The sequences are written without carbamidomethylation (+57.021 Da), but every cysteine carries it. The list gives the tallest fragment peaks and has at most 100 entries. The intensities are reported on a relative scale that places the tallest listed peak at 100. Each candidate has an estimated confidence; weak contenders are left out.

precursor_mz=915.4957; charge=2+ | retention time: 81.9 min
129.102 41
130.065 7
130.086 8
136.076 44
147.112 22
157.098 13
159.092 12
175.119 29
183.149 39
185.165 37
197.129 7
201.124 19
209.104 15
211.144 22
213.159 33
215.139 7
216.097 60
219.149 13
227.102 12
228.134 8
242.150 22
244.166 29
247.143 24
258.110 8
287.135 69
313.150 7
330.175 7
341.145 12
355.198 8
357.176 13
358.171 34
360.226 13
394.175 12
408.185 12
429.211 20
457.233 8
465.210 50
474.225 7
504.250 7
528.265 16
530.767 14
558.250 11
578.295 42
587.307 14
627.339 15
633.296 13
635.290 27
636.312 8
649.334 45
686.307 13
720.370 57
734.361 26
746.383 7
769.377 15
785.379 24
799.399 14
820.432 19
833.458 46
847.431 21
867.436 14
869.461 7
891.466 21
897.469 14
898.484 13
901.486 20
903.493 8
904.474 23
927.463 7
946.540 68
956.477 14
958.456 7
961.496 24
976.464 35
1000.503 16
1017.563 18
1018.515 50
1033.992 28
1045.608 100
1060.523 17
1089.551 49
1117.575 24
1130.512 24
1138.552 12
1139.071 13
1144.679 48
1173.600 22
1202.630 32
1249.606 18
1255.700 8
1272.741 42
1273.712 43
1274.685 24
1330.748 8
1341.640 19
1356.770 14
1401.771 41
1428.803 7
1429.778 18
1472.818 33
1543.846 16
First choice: TNAAAEQVVILAALGCTK
Match probability: 99%
Chemical formula: C78H136N22O26S; Calculated mass: 1828.9717 Da; Bonds covered: 15 of 17; From protein: Aminopeptidase N (A0A7M7QIJ2); Position in protein: 753-770; Protein's organism: Nasonia vitripennis; Neutral mass: 1828.977 Da; Residues whose order the peaks leave open: T1-N2, C16-T17
Peak labels: [(1045.61, "y10"), (287.14, "b3"), (946.54, "y9"), (216.10, "b2"), (720.37, "y7"), (465.21, "y4"), (1144.68, "y11"), (833.46, "y8"), (649.33, "y6"), (578.30, "y5"), (1272.74, "y12"), (1401.77, "y13"), (129.10, "y1-H2O"), (358.17, "b4"), (1472.82, "y14"), (785.38, "b8"), (242.15, "internal ALG"), (147.11, "y1"), (429.21, "b5"), (1543.85, "y15"), (686.31, "b7"), (357.18, "internal EQV"), (341.15, "b4-NH3"), (408.19, "y3"), (558.25, "b6"), (1255.70, "y12-NH3"), (130.09, "y1-NH3"), (330.18, "a4")]

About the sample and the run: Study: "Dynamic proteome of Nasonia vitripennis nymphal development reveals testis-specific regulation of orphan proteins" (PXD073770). Biological source: Nasonia vitripennis. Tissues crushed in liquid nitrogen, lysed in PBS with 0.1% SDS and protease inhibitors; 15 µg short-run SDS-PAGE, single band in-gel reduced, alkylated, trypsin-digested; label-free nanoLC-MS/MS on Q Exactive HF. The proteins underwent trypsin digestion. Data were collected on Q Exactive HF.